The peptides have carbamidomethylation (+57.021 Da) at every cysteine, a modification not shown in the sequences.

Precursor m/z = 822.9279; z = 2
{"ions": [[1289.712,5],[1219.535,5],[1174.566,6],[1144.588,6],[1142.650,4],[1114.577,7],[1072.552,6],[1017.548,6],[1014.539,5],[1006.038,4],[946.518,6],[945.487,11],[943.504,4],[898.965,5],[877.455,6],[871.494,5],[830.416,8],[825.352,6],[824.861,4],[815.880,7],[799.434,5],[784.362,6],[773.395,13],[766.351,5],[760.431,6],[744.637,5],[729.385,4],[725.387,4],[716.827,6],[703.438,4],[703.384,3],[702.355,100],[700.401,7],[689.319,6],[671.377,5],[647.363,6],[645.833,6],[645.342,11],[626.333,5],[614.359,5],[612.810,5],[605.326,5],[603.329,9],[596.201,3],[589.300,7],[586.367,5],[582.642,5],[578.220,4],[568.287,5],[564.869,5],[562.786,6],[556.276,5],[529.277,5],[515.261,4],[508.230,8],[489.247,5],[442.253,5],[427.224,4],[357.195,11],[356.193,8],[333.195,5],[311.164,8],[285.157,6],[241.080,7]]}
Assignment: AAAAAFQAAGLPPEFGR [75%]
Observed mass: 1643.841 Da
Explained peaks: [(1014.539, "y10"), (645.342, "y12^2"), (285.157, "b4"), (356.193, "b5"), (702.355, "b8"), (773.395, "b9"), (830.416, "b10"), (943.504, "b11")]

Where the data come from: This sample is of Caulobacter vibrioides NA1000 origin. Recorded for this sample: strain: NA1000; medium: PYE. The digesting enzyme was trypsin. Analysis was carried out on timsTOF Pro.